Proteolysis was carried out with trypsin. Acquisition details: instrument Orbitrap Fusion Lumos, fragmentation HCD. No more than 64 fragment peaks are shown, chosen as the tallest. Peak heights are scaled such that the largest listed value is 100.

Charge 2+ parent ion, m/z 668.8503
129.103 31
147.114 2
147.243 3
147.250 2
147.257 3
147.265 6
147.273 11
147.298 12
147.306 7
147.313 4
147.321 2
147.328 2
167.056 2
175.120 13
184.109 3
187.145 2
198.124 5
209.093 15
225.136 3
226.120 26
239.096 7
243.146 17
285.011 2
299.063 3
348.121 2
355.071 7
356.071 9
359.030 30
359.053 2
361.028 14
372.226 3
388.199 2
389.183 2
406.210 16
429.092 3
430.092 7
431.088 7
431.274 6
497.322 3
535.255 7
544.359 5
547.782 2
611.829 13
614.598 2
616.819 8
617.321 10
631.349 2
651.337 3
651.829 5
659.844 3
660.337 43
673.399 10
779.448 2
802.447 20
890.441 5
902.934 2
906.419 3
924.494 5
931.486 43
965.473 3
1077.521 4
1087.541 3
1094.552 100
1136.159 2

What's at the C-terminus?
R, that is, arginine.

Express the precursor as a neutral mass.
A neutral mass of 1335.686 Da follows from (m/z − 1.00728) × 2.

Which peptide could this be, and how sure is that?
NKYEEEIQKR (prob. 0.99)

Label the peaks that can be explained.
y1 +R at 175.120; y3 +QK at 431.274; y4 +I at 544.359; y5 +E at 673.399; y6 +E at 802.447; y7 +E at 931.486; y8 +Y at 1094.552; y8++ at 547.782; y9++ +K at 611.829; b2 +NK at 243.146; b3 +Y at 406.210; b4 +E at 535.255; b7 +EEI at 906.419; y8-NH3 at 1077.521; b2-H2O at 225.136; b2-NH3 at 226.120; b3-H2O at 388.199; b3-NH3 at 389.183; parent-H2O++ at 659.844; parent-NH3++ at 660.337